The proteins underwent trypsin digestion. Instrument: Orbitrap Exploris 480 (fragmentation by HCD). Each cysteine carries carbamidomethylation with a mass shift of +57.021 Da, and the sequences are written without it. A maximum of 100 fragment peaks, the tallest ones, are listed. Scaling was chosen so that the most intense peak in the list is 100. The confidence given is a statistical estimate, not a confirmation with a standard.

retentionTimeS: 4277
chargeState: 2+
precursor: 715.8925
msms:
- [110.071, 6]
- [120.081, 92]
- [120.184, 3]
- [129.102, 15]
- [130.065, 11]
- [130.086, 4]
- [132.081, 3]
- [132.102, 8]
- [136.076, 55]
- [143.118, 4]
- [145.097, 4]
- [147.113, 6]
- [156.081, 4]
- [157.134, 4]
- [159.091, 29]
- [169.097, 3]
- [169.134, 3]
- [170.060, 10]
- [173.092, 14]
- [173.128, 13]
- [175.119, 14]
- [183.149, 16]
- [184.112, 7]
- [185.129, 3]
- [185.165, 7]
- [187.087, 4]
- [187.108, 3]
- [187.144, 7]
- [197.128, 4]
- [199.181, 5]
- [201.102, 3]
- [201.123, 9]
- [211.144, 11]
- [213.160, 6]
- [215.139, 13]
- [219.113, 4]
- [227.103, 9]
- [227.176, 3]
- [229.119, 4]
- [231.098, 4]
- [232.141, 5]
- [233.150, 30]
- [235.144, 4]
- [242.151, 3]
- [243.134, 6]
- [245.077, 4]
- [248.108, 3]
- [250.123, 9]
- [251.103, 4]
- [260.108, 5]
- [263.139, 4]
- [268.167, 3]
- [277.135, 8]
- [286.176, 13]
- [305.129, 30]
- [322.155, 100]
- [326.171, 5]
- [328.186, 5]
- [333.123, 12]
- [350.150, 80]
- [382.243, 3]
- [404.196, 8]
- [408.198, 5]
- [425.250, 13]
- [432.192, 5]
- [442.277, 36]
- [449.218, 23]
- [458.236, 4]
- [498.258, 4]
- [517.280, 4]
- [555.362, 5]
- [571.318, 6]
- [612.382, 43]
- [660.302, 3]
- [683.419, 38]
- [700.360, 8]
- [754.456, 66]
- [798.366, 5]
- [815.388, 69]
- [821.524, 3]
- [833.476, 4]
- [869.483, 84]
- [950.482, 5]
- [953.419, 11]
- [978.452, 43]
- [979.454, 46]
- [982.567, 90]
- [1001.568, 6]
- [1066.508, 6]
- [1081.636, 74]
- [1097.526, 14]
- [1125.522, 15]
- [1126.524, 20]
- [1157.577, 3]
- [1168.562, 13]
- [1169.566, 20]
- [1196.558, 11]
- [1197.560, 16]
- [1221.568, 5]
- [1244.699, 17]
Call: WYVIDAAGLPLGR
Probability correct: 99%
Modified residues: none | Elemental formula: C68H103N17O17 | Mass error: -0.9 ppm | Share of listed intensity explained: 52% | Bond coverage: 11 of 12 | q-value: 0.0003
Ion assignments: {"y1": 175.12, "y2": 232.14, "y4": 442.28, "y5": 555.36, "y6": 612.38, "y7": 683.42, "y8": 754.46, "y9": 869.48, "y10": 982.57, "y11": 1081.64, "y12": 1244.70, "b2": 350.15, "b3": 449.22, "y4-NH3": 425.25, "a2": 322.16, "int LP-CO": 183.15, "int VI-CO": 185.17, "int ID-CO": 201.12, "int LP": 211.14, "int VI": 213.16, "int ID": 229.12, "int YV-CO": 235.14, "int AGL": 242.15, "int YV": 263.14, "int GLP": 268.17, "int VID": 328.19, "imm Y": 136.08, "imm W": 159.09}